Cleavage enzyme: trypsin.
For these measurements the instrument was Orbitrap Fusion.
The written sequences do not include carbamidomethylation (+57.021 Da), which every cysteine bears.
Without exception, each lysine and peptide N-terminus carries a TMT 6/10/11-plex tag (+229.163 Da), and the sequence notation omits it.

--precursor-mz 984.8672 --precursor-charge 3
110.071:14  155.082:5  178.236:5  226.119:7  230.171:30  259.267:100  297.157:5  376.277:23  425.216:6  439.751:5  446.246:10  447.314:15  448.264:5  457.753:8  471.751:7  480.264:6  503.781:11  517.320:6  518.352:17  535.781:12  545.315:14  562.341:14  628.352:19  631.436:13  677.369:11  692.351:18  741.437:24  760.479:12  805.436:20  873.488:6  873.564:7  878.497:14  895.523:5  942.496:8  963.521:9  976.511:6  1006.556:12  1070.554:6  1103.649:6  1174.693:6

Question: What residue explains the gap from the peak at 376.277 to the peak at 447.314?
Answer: The spacing comes out at 71.037. That corresponds to alanine (A), residue mass 71.037.

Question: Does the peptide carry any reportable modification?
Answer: Yes, oxidation on M4.

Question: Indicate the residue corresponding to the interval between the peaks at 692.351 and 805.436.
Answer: Gap: 113.085 | Match: leucine or isoleucine (L/I) | Residue mass: 113.084

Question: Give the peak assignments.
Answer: 376.277: y1 +K, 447.314: y2 +A, 518.352: y3 +A, 631.436: y4 +I, 760.479: y5 +E, 873.564: y6 +I, 1103.649: y8 +TE, 1174.693: y9 +A, 446.246: b2 +SE, 545.315: b3 +V, 692.351: b4 +M[Oxidation], 805.436: b5 +I, 942.496: b6 +H, 471.751: b6++, 1070.554: b7 +Q, 535.781: b7++, 628.352: b4-CH4SO, 741.437: b5-CH4SO, 878.497: b6-CH4SO, 1006.556: b7-CH4SO, 517.320: a3, 226.119: int(QP), 110.071: imm(H), 230.171: intact tag

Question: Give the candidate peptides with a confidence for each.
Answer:
* SEVM[Oxidation]IHQPLGGAQGQATEIEIAAK, probability 99%